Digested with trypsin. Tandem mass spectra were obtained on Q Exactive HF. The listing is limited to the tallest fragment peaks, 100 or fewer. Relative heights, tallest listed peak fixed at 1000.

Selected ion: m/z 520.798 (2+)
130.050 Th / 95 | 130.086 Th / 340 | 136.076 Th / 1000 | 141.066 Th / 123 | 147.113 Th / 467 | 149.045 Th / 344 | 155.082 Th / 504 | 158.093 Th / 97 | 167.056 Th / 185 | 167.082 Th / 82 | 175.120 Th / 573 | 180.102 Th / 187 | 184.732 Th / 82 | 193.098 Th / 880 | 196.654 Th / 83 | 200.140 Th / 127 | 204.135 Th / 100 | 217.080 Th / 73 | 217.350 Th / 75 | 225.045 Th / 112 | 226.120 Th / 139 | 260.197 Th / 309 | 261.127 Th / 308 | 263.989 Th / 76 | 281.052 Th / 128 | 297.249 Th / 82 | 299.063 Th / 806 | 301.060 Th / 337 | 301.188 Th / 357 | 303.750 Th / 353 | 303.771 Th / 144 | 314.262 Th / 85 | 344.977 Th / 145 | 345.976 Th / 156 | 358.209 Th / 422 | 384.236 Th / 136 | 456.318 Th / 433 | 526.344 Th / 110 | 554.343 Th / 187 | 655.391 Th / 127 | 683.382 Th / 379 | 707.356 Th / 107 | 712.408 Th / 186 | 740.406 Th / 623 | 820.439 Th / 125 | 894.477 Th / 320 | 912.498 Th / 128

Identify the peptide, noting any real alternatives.
RVQGLEGPGK
Confidence: secure, 99%

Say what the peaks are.
y1-NH3	130.086
y1	147.113
y2	204.135
y3	301.188
y4	358.209
b3	384.236
a5	526.344
b5	554.343
a6	655.391
b6	683.382
a7	712.408
b7	740.406
b8-NH3	820.439
b9	894.477

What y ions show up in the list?
y1, y2, y3 and y4.